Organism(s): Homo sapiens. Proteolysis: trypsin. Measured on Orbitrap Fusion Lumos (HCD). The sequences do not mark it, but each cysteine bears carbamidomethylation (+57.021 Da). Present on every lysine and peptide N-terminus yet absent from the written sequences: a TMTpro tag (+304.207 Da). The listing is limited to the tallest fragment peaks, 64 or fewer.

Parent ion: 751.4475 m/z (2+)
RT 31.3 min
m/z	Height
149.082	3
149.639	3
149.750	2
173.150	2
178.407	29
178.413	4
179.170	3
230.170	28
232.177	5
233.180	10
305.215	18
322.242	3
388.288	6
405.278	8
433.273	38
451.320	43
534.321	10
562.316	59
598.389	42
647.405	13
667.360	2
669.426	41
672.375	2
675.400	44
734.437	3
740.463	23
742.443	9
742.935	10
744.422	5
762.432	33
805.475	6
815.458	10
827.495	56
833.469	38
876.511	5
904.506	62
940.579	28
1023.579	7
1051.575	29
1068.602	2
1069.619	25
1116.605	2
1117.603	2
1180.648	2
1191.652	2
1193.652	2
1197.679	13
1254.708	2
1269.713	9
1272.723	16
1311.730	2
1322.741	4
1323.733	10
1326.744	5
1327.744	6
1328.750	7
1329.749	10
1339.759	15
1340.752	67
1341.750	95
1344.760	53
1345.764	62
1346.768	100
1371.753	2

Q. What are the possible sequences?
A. QEISAAFK (0.99)

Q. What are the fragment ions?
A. 451.320 = y1; 598.389 = y2; 669.426 = y3; 740.463 = y4; 827.495 = y5; 940.579 = y6; 1069.619 = y7; 433.273 = b1; 562.316 = b2; 675.400 = b3; 762.432 = b4; 833.469 = b5; 904.506 = b6; 1051.575 = b7; 744.422 = b4-H2O; 815.458 = b5-H2O; 405.278 = a1; 534.321 = a2; 647.405 = a3; 734.437 = a4; 805.475 = a5; 876.511 = a6; 1023.579 = a7; 742.443 = precursor-H2O²⁺; 742.935 = precursor-NH3²⁺; 305.215 = cleaved tag